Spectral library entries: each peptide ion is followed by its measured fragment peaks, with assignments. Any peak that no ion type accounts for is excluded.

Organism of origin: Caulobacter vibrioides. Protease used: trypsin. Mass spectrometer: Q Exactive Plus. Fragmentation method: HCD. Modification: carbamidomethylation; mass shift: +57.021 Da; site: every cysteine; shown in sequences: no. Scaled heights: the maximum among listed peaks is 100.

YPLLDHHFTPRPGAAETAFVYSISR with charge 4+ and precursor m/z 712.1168
* 1122.557 -> 4 <y20^2>
* 1061.528 -> 12 <b19^2>
* 1054.045 -> 13 <y19^2>
* 1052.534 -> 3 <b19-H2O^2>
* 987.995 -> 29 <b18^2>
* 985.510 -> 28 <y18^2>
* 978.985 -> 5 <b18-H2O^2>
* 952.479 -> 9 <b17^2>
* 943.479 -> 19 <b17-H2O^2>
* 911.977 -> 15 <y17^2>
* 901.951 -> 13 <b16^2>
* 894.797 -> 22 <y24^3>
* 871.467 -> 29 <y7>
* 862.447 -> 33 <y23^3>
* 861.447 -> 10 <y16^2>
* 824.751 -> 9 <y22^3>
* 748.714 -> 11 <y20^3>
* 739.369 -> 3 <b6>
* 724.399 -> 42 <y6>
* 703.034 -> 9 <y19^3>
* 625.330 -> 100 <y5>
* 602.316 -> 10 <b5>
* 462.267 -> 42 <y4>
* 439.255 -> 9 <int(PLLD)>
* 375.233 -> 11 <y3>
* 374.207 -> 3 <b3>
* 275.124 -> 3 <int(HH)>
* 262.151 -> 3 <y2>
* 261.123 -> 14 <b2>
* 253.092 -> 3 <int(DH)>
* 245.124 -> 4 <y2-NH3>
* 233.128 -> 14 <a2>
* 211.144 -> 9 <int(PL)>
Match confidence: 99%

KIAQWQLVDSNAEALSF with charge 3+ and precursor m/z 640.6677
* 1082.595 -> 5 <b9>
* 967.570 -> 13 <b8>
* 868.504 -> 27 <b7>
* 755.426 -> 22 <b6>
* 738.396 -> 3 <b6-NH3>
* 677.864 -> 19 <b12^2>
* 642.334 -> 3 <b11^2>
* 441.281 -> 5 <b4>
* 434.757 -> 3 <b7^2>
* 428.228 -> 4 <int(WQL)>
* 424.256 -> 4 <b4-NH3>
* 388.145 -> 10 <int(DSNA)>
* 378.213 -> 4 <b6^2>
* 317.109 -> 5 <int(DSN)>
* 315.145 -> 12 <int(QW)>
* 313.222 -> 5 <b3>
* 299.097 -> 3 <int(DSN-H2O)>
* 273.121 -> 9 <int(SNA)>
* 272.124 -> 5 <int(AEA)>
* 253.118 -> 73 <y2>
* 235.108 -> 14 <y2-H2O>
* 202.083 -> 3 <int(SN)>
* 201.124 -> 9 <int(LS)>
* 201.087 -> 11 <int(AE)>
* 186.087 -> 3 <int(NA)>
* 185.129 -> 3 <int(IA)>
* 166.086 -> 100 <y1>
* 159.091 -> 15 <immonium W>
* 157.133 -> 3 <int(IA-CO)>
Match confidence: 99%

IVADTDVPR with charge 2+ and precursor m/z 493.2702
* 872.447 -> 7 <y8>
* 773.377 -> 51 <y7>
* 755.365 -> 2 <y7-H2O>
* 702.342 -> 9 <y6>
* 587.313 -> 18 <y5>
* 486.266 -> 1 <y4>
* 371.239 -> 17 <y3>
* 272.172 -> 9 <y2>
* 255.145 -> 7 <y2-NH3>
* 213.160 -> 24 <b2>
* 197.129 -> 3 <int(VP)>
* 185.165 -> 70 <a2>
* 175.119 -> 6 <y1>
* 171.113 -> 1 <int(VA)>
* 143.118 -> 2 <int(VA-CO)>
* 86.097 -> 100 <immonium L/I>
* 72.082 -> 30 <immonium V>
* 70.066 -> 7 <immonium P>
Match confidence: 99%

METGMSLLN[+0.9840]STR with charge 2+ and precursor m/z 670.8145
* 1080.525 -> 72 <y10>
* 979.491 -> 44 <y9>
* 791.425 -> 88 <y7>
* 704.397 -> 20 <y6>
* 591.308 -> 66 <y5>
* 478.226 -> 63 <y4>
* 363.199 -> 100 <y3>
* 290.115 -> 21 <int(TGM)>
* 261.089 -> 70 <b2>
* 233.095 -> 90 <a2>
* 231.098 -> 14 <int(ET)>
* 201.122 -> 14 <int(SL)>
* 175.119 -> 40 <y1>
* 173.128 -> 15 <int(SL-CO)>
* 159.076 -> 14 <int(TG)>
* 104.053 -> 94 <immonium M>
* 102.055 -> 53 <immonium E>
Match confidence: 99%

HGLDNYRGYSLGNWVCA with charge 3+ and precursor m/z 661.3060
* 1447.670 -> 17 <b13>
* 858.403 -> 3 <b15-NH3^2>
* 817.377 -> 25 <b14^2>
* 808.869 -> 6 <b14-NH3^2>
* 808.380 -> 3 <b14-H2O^2>
* 724.338 -> 100 <b13^2>
* 667.317 -> 17 <b12^2>
* 658.311 -> 6 <b12-H2O^2>
* 638.806 -> 8 <b11^2>
* 582.260 -> 10 <b10^2>
* 538.750 -> 2 <b9^2>
* 423.198 -> 11 <b4>
* 349.153 -> 3 <y3>
* 308.170 -> 5 <b3>
* 290.160 -> 2 <b3-H2O>
* 260.106 -> 6 <int(VC)>
* 250.085 -> 97 <y2>
* 232.075 -> 33 <y2-H2O>
* 201.124 -> 7 <int(SL)>
* 195.088 -> 19 <b2>
* 159.092 -> 83 <immonium W>
Match confidence: 99%